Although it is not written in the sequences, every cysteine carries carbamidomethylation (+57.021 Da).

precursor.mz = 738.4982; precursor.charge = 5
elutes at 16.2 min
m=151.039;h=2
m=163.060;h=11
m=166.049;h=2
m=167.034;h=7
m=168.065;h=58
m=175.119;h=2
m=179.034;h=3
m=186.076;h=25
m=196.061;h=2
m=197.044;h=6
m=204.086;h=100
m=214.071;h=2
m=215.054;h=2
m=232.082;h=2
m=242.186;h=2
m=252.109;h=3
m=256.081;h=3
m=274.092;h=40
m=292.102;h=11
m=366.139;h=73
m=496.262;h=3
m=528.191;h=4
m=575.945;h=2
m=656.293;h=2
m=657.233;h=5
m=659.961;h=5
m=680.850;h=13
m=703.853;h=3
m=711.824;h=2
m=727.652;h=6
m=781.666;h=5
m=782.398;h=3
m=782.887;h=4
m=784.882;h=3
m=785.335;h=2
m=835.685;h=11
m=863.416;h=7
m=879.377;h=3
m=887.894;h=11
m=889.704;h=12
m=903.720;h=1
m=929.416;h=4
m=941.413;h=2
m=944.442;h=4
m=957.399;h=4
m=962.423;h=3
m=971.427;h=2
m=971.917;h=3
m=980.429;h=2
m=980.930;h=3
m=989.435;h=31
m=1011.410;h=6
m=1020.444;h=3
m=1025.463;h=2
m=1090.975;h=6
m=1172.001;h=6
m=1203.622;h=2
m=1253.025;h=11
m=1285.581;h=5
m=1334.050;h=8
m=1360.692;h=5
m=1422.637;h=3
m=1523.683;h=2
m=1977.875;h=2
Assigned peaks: 168.065 = HexNAc-2H2O, 175.119 = y1, 186.076 = HexNAc-H2O, 204.086 = HexNAc, 252.109 = b2, 274.092 = NeuAc-H2O, 292.102 = NeuAc, 366.139 = HexHexNAc, 496.262 = y4, 528.191 = Hex2HexNAc, 656.293 = y5, 657.233 = HexHexNAcNeuAc, 659.961 = Y1+++, 711.824 = y12++, 727.652 = Y2+++, 781.666 = Y3+++, 785.335 = y6, 835.685 = Y4+++, 887.894 = Y0++, 889.704 = Y5+++, 989.435 = Y1++, 1090.975 = Y2++, 1172.001 = Y3++, 1253.025 = Y4++, 1285.581 = y11, 1334.050 = Y5++, 1422.637 = y12, 1523.683 = y13, 1977.875 = Y1
Putative IDs: {"N[Glycan:HexNAc4Hex5NeuAc1]HTHGACLVECPSHR": "highly likely, 90%"}
Modifications: an N-glycan of composition HexNAc4Hex5NeuAc1 on N1
Formula: C144H230N32O76S2
Calculated monoisotopic mass: 3687.4558 Da
Precursor mass error: -0.3 ppm
Observed mass: 3687.455 Da
Residues whose order the peaks leave open: N1-H2, G5-V9, P12-H14

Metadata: Digestion protease: trypsin. MS2 fragmentation method: HCD.